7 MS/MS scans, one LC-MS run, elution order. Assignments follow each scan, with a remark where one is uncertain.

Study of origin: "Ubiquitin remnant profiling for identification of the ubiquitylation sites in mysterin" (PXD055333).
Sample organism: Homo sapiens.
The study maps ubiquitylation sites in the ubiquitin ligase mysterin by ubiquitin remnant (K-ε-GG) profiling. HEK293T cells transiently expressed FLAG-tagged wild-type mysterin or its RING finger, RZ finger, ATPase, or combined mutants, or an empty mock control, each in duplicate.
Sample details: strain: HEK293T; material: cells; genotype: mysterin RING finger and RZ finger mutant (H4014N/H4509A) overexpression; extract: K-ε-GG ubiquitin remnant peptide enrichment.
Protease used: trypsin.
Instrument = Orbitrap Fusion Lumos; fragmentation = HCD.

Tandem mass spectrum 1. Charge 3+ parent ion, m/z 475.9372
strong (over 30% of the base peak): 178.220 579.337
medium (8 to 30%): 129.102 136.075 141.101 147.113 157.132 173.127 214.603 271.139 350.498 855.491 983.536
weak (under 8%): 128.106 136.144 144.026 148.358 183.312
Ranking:
- VTK[+114.0429]QYLPHVAR (probable)
Modifications: a diglycine remnant of ubiquitin on K3; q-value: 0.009; Protein: Surfeit locus protein 4 (SURF4, O15260); Taxon: Homo sapiens; Stretches of unproven order: V1-K3, Y5-L6, P7-R11
Fragment matches:
579.337 y5
855.491 y7
983.536 y8
173.127 a2
136.075 imm(Y)

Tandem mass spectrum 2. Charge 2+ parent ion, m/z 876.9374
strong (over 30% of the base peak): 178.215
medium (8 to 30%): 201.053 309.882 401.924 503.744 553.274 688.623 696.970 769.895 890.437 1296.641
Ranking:
- DVK[+114.0429]GSYVSIHSSGFR (probable)
Modifications: a diglycine remnant of ubiquitin on K3; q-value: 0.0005; Protein: Spliceosome RNA helicase DDX39B (DDX39B, Q13838); Taxon: Homo sapiens; Stretches of unproven order: D1-V2, G4-V7, S8-H10, S11-R15
Fragment matches:
553.274 y5
890.437 y8
1296.641 y12
769.895 y13 2+

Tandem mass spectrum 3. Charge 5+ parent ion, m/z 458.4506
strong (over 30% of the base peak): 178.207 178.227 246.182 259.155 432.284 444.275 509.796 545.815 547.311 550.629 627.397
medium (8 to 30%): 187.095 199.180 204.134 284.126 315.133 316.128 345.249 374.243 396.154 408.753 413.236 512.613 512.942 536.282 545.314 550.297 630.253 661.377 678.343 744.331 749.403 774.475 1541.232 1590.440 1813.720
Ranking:
- IIRPFFLK[+114.0429]HESQMDSVVK (probable)
Modifications: a diglycine remnant of ubiquitin on K8; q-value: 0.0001; Protein: Receptor expression-enhancing protein 5 (REEP5, Q00765); Taxon: Homo sapiens; Stretches of unproven order: I1-F5, K8-Q12, V17-K18
Fragment matches:
246.182 y2
345.249 y3
432.284 y4
547.311 y5
678.343 y6
627.397 b5
774.475 b6
444.275 b7 2+
199.180 a2

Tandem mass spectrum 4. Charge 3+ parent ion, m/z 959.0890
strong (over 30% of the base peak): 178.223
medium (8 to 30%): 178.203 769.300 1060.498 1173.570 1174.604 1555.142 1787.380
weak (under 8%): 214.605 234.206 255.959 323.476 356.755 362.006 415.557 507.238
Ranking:
- NEK[+114.0429]C[+57.0215]HDYYTTEFLYNLYSSEGK (possible)
Fragment matches:
507.238 y5
1060.498 y9
1173.570 y10
769.300 b11-H2O 2+

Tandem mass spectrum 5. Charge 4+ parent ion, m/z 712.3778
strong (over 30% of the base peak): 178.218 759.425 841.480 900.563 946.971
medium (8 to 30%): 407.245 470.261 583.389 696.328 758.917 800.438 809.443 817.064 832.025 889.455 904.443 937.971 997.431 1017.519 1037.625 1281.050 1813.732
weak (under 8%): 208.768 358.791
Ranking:
- TPK[+114.0429]LSSIIDC[+57.0215]TGTASYHGFLPVLVR (probable)
Modifications: a diglycine remnant of ubiquitin on K3 and carbamidomethylation on C10; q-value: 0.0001; Protein: E3 ubiquitin-protein ligase HUWE1 (HUWE1, Q7Z6Z7); Taxon: Homo sapiens; Stretches of unproven order: T1-I7, G12-Y16, G18-L20, P21-R25
Fragment matches:
583.389 y5
900.563 y8
1037.625 y9
758.917 y14 2+
809.443 y15 2+
889.455 y16 2+
946.971 y17 2+
841.480 b7
800.438 y15-H2O 2+
937.971 y17-H2O 2+
759.425 y14 2+ isotope

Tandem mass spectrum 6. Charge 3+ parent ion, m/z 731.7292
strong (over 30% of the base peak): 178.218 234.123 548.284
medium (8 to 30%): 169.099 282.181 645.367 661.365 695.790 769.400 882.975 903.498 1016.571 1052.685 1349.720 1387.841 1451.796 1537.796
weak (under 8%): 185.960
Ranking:
- NFPALLSTGEFLK[+114.0429]LPFER (probable)
Modifications: a diglycine remnant of ubiquitin on K13; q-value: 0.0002; Stretches of unproven order: N1-L6, S7-T8, G9-F11, P15-R18
Fragment matches:
548.284 y4
661.365 y5
903.498 y6
1016.571 y7
1349.720 y10
1537.796 y12
769.400 y12 2+
234.123 a2
169.099 internal PA
282.181 internal PAL

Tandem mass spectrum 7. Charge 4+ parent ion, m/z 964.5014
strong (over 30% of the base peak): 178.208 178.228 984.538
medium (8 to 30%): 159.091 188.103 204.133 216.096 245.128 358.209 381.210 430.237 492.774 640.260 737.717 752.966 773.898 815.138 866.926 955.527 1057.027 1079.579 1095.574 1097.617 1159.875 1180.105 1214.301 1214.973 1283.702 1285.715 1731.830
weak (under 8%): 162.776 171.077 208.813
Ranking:
- NTPFLYDLVM[+15.9949]THALQWPSLTVQWLPEVTKPEGK (possible)
Fragment matches:
204.133 y2
430.237 y4
984.538 y9
492.774 y9 2+
1097.617 y10
1283.702 y11
216.096 b2
1057.027 b18-H2O 2+
188.103 a2
159.091 imm(W)